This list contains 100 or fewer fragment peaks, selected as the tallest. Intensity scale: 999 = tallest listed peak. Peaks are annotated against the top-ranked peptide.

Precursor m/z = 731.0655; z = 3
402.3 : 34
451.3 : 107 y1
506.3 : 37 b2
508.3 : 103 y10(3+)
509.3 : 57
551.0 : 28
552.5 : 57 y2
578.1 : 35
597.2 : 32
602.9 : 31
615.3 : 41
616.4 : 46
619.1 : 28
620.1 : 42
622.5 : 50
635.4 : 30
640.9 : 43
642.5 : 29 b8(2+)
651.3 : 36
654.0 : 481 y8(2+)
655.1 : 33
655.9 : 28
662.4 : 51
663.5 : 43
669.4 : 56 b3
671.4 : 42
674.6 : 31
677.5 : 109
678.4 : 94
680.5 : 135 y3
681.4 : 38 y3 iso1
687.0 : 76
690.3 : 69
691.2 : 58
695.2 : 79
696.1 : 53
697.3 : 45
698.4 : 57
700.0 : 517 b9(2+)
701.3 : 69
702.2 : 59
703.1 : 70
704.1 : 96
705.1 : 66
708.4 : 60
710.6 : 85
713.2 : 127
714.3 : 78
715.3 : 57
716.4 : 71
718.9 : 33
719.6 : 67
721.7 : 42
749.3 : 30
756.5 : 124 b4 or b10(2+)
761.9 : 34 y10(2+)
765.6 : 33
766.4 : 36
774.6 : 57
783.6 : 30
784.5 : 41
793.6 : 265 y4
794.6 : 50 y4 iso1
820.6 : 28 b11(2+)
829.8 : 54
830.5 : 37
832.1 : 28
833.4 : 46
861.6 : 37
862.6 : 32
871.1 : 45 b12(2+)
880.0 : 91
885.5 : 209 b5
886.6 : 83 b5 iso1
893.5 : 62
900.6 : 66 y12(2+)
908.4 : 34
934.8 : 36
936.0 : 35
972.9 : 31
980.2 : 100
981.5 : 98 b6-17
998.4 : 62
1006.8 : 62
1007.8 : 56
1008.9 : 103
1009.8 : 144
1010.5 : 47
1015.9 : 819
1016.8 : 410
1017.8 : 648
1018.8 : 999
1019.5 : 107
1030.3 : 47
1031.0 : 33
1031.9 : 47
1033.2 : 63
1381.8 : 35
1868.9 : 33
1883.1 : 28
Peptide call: [+304.2071]-SNYSELREDIQTK[+304.2071]
Posterior probability: 0.99
Modified residues: a TMTpro tag on the N-terminus and a TMTpro tag on K13; Intensity explained: 27%; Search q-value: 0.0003; Source protein: LINE-1 retrotransposable element ORF1 protein (L1RE1, Q9UN81); Protein positions: 50-62; Taxon: Homo sapiens; Observed mass: 2190.175 Da

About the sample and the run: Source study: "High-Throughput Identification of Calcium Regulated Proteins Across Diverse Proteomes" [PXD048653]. Species sampled: Homo sapiens. Conditions of this sample: strain: HEK293T; material: cell lysate, soluble fraction after heating; treatment: thermal gradient 42-62 °C (PISA); fraction: 2. Protein digestion was performed with trypsin. Fragmentation was carried out by CID, with Orbitrap Eclipse as the instrument. Expect fragment mass errors of up to 0.5 m/z.